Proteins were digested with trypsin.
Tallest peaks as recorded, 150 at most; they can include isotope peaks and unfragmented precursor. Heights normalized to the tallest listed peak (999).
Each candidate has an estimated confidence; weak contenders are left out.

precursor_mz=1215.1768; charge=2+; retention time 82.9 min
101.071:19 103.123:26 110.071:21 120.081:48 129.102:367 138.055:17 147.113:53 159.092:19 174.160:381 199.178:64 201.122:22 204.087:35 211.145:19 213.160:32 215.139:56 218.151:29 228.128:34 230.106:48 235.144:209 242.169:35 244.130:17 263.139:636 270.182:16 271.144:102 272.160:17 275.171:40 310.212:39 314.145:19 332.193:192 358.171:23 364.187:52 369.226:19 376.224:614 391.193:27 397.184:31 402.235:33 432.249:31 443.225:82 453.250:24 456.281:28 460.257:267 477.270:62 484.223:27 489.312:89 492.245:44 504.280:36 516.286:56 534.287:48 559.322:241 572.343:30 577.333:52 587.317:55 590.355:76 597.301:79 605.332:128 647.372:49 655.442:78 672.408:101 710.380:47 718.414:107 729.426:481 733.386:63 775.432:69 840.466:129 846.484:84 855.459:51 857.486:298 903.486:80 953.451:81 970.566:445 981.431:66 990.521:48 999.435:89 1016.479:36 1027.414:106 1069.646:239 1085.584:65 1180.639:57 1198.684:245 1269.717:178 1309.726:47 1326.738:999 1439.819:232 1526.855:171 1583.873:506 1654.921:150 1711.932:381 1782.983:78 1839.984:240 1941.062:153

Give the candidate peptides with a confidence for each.
  YVLITGAGAGSIGAEVLQGLVQGGAK (prob. 0.99)

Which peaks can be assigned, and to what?
y1 at 147.11; y2 at 218.15; y3 at 275.17; y4 at 332.19; y5 at 460.26; y6 at 559.32; y7 at 672.41; y8 at 729.43; y9 at 857.49; y10 at 970.57; y11 at 1069.65; y12 at 1198.68; y13 at 1269.72; y14 at 1326.74; y15 at 1439.82; y16 at 1526.86; y17 at 1583.87; y18 at 1654.92; y19 at 1711.93; y20 at 1782.98; y21 at 1839.98; y22 at 1941.06; b2 at 263.14; b3 at 376.22; b4 at 489.31; b5 at 590.36; b6 at 647.37; b7 at 718.41; b8 at 775.43; b9 at 846.48; b10 at 903.49; b11 at 990.52; y1-H2O at 129.10; y2-NH3 at 201.12; y5-NH3 at 443.23; y9-NH3 at 840.47; y14-NH3 at 1309.73; b5-H2O at 572.34; b12-H2O at 1085.58; a2 at 235.14; internal VL at 213.16; internal IT at 215.14; internal GLV at 270.18; internal ITG at 272.16; internal QGGA at 314.15; Imm-Q at 101.07

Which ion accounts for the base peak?
m/z 1326.738 is assigned as y14, that is, the last 14 residues (GAEVLQGLVQGGAK), charge 1+.